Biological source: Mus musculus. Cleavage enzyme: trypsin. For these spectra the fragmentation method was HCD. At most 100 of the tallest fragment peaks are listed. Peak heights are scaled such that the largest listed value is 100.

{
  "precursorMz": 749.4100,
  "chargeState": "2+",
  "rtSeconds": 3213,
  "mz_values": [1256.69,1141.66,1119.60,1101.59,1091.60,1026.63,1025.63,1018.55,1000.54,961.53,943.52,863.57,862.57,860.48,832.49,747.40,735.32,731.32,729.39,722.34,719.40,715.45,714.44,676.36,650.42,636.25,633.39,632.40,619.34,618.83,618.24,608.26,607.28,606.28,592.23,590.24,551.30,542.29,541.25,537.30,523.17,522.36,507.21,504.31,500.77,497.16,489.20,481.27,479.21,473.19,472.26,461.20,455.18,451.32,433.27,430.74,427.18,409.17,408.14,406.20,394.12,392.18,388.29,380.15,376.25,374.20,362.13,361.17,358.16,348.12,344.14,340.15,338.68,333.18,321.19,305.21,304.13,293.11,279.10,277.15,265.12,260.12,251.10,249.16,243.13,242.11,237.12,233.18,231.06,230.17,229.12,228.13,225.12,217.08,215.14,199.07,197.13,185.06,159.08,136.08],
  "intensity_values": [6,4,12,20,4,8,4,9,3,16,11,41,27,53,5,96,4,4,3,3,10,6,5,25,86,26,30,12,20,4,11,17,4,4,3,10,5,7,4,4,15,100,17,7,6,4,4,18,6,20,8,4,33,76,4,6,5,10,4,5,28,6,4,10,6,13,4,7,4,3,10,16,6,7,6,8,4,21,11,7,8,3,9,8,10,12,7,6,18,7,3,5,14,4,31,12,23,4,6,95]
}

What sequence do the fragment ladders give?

At charge 2+, a precursor m/z of 749.4100 gives a neutral mass of 1496.805 Da.

y series, read from the C-terminus, starting from water plus a proton (19.018):
y1 451.32: +432.30 = K(+304.21)
y2 522.36: +71.04 = A
y3 650.42: +128.06 = Q
y5 862.57: +212.15 = a gap that may be L/I + V (this step gives no order)
y6 1025.63: +163.06 = Y
Difference between MH+ and the last y ion: 472.18 = an unassigned stretch

b series, read from the N-terminus, beginning at a proton (1.007):
b2 243.13: +242.12 = a gap that may be E + L/I (this step gives no order)
b3 358.16: +115.03 = D
b4 473.19: +115.03 = D
b5 636.25: +163.06 = Y

Result: <242.12>DDY<212.15>QAK(tmtpro), incomplete where a mass is shown.

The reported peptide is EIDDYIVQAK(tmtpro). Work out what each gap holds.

The gap of 242.12 is EI, calculated 242.127.
The gap of 212.15 is IV, calculated 212.152.
The whole peptide comes to 1496.805 Da, against 1496.805 measured.

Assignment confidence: confident, 99%
What each peak is: 451.32 (y1 +K(tmtpro)) | 522.36 (y2 +A) | 650.42 (y3 +Q) | 862.57 (y5 +IV) | 1025.63 (y6 +Y) | 243.13 (b2 +EI) | 358.16 (b3 +D) | 473.19 (b4 +D) | 636.25 (b5 +Y) | 632.40 (y3-H2O) | 633.39 (y3-NH3) | 619.34 (y8-H2O(2+)) | 225.12 (b2-H2O) | 340.15 (b3-H2O) | 455.18 (b4-H2O) | 618.24 (b5-H2O) | 731.32 (b6-H2O) | 215.14 (a2) | 608.26 (a5) | 228.13 (internal VQ) | 229.12 (internal ID) | 231.06 (internal DD) | 249.16 (internal YI-CO) | 251.10 (internal DY-CO) | 277.15 (internal YI) | 279.10 (internal DY) | 344.14 (internal IDD) | 392.18 (internal DYI) | 394.12 (internal DDY) | 507.21 (internal IDDY) | 136.08 (immonium Y) | 305.21 (tag ion)